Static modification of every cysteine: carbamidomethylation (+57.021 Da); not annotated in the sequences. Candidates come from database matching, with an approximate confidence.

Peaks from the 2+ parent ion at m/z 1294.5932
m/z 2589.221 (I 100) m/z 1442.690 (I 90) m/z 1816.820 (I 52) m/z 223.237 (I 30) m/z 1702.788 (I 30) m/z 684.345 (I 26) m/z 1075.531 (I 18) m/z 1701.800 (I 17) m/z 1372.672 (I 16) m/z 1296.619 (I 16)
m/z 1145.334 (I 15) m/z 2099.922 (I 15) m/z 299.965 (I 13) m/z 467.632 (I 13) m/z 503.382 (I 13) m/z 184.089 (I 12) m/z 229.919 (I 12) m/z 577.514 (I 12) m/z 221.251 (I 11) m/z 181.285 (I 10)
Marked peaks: y6 (684.35), y9 +MIF (1075.53), y12 +FGY (1442.69), y14 +CV (1701.80), y15 +D (1816.82)
Candidates, best first:
#1 LSEEEALDCVFGYMIFHDVSAR (confidence 60%)
Precursor neutral mass: 2587.172 Da

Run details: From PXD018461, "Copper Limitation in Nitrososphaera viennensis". Taxon: Nitrososphaera viennensis EN76. The sample: strain: EN76; material: cells; treatment: copper limitation (TETA chelator); time: 13 days; extract: TRIzol protein extract. Protease: trypsin. The mass spectrometer used for acquisition was Q Exactive Plus. Charge deconvolution was applied to those fragments whose charge was readable.